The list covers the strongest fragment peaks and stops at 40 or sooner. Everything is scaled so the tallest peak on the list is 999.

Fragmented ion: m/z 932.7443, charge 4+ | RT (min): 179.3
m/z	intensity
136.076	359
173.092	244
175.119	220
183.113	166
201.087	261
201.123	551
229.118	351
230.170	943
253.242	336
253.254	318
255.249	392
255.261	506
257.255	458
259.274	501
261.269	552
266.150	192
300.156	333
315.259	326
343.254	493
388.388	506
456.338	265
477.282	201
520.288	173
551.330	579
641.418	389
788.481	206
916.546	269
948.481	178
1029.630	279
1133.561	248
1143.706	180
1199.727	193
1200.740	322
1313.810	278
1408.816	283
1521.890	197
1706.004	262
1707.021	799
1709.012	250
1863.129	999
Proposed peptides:
  EVALTSGSVVK[TMT6plex]FDSILTNIGNGYNANSGVFTAPR (uncertain)
Identified fragments: 230.170 tag ion, 201.123 a2+, 136.076 Imm-Y, 229.118 b2+, 300.156 b3+, 1133.561 y11+, 175.119 y1+, 948.481 y9+

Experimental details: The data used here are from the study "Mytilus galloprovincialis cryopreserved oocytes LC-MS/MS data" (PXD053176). Organism: Mytilus galloprovincialis. Conditions of this sample: material: oocytes; multiplexed conditions: seawater control, DMSO 1.5 M, ethylene glycol 1.5 M, each cryoprotectant with flash freezing or monitored slow freezing; fraction: 8. Digestion protease: trypsin. The data come from LTQ Orbitrap Elite.